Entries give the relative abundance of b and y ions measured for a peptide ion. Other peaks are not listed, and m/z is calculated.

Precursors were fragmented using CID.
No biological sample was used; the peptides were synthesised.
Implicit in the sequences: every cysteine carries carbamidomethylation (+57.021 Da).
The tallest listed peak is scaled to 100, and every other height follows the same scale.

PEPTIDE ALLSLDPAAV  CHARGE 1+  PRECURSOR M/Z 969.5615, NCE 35
> 298.213; 2 = b3
> 357.213; 25 = y4
> 385.245; 2 = b4
> 472.240; 10 = y5
> 498.329; 3 = b5
> 585.324; 4 = y6
> 613.356; 33 = b6
> 672.356; 6 = y7
> 710.408; 2 = b7
> 781.445; 26 = b8
> 785.440; 10 = y8
> 852.483; 100 = b9

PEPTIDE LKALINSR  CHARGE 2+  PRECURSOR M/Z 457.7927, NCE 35
> 175.119; 2 = y1
> 242.186; 20 = b2
> 262.151; 1 = y2
> 313.223; 5 = b3
> 376.194; 8 = y3
> 401.251; 19 = y7^2+
> 426.307; 6 = b4
> 489.278; 16 = y4
> 539.392; 5 = b5
> 602.362; 19 = y5
> 673.399; 100 = y6
> 801.494; 2 = y7

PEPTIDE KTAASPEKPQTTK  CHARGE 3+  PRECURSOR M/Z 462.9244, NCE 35
> 147.113; 1 = y1
> 175.108; 1 = y3^2+
> 230.150; 1 = b2
> 248.160; 2 = y2
> 287.663; 3 = y5^2+
> 349.208; 3 = y3
> 351.711; 4 = y6^2+
> 372.224; 1 = b4
> 407.227; 2 = b8^2+
> 455.753; 11 = b9^2+
> 508.275; 5 = y9^2+
> 519.783; 1 = b10^2+
> 543.793; 6 = y10^2+
> 556.309; 2 = b6
> 570.306; 2 = b11^2+
> 574.320; 20 = y5
> 579.312; 27 = y11^2+
> 620.830; 17 = b12^2+
> 629.836; 100 = y12^2+
> 685.352; 8 = b7
> 702.414; 3 = y6
> 813.446; 1 = b8
> 928.510; 2 = y8